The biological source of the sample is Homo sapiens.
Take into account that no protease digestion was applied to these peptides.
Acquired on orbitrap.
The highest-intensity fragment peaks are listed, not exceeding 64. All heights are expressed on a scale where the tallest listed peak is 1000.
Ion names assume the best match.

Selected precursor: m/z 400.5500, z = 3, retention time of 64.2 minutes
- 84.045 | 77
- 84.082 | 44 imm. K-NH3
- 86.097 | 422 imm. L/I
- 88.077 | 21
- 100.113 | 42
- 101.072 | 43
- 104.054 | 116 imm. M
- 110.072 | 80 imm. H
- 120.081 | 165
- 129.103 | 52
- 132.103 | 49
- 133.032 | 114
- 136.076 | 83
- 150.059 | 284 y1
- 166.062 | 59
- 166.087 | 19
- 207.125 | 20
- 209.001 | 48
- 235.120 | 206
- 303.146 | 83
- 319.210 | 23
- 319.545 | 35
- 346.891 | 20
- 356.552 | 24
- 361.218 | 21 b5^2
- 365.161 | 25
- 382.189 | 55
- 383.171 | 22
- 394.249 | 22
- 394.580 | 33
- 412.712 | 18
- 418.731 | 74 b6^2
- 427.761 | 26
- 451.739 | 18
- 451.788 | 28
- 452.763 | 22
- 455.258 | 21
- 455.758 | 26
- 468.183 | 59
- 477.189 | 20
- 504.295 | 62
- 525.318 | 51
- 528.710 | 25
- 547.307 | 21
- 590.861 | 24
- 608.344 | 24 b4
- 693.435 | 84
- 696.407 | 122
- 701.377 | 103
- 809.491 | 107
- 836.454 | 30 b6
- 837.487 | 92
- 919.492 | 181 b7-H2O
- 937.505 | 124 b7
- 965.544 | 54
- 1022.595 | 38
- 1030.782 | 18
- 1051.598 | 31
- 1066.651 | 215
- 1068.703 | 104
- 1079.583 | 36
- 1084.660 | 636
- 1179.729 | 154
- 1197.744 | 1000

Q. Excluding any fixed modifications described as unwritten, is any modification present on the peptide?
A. No modifications to list.

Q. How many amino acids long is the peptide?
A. The peptide has 9 residues.

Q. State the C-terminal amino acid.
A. It is methionine (M).

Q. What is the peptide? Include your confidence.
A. KRWHIDTIM
Confidence in the match: 99%

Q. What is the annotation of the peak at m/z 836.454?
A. The ion b6 gives the peak at m/z 836.454; it corresponds to the first 6 residues (KRWHID), charge 1+.